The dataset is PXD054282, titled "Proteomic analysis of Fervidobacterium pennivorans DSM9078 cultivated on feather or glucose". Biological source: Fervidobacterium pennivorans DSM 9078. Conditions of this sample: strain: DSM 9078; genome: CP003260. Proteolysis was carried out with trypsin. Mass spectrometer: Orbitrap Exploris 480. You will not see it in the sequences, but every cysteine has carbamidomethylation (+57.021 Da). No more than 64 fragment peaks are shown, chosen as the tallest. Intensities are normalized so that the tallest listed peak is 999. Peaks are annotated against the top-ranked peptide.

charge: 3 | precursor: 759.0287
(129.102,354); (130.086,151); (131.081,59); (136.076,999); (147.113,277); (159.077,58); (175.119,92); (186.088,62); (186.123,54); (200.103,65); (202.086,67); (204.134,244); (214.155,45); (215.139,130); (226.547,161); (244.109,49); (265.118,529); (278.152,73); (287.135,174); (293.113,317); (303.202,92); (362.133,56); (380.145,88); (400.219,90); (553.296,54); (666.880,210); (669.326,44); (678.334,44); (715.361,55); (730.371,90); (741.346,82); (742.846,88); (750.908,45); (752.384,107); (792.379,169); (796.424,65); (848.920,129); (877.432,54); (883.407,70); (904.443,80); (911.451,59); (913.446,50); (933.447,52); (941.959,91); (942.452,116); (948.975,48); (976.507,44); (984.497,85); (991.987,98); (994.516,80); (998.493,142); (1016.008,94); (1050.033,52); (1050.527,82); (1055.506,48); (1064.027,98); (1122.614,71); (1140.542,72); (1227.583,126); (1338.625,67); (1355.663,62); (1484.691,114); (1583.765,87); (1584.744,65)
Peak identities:
147.113 → y1
204.134 → y2
303.202 → y3
553.296 → y5
796.424 → y7
911.451 → y8
1140.542 → y10
1227.583 → y11
1355.663 → y12
678.334 → y12²⁺
1484.691 → y13
742.846 → y13²⁺
1583.765 → y14
792.379 → y14²⁺
848.920 → y15²⁺
991.987 → y18²⁺
293.113 → b2
380.145 → b3
129.102 → y1-H2O
130.086 → y1-NH3
186.123 → y2-H2O
1338.625 → y12-NH3
669.326 → y12-H2O²⁺
904.443 → y16-NH3²⁺
362.133 → b3-H2O
265.118 → a2
131.081 → internal SA-CO
159.077 → internal SA
200.103 → internal AQ
287.135 → internal SAQ
400.219 → internal SAQI
136.076 → immonium Y
Assignment: YESAQIVEQSTQDKDSYVGK (very high, 99%)
PTMs: none; Mass error: -0.4 ppm; Share of listed intensity explained: 66%; Cleavages seen: 14 of 19; Source protein: Micrococcal nuclease-like nuclease (Ferpe_1997, H9UEV2); Residues: 382-401; Measured neutral mass: 2274.064 Da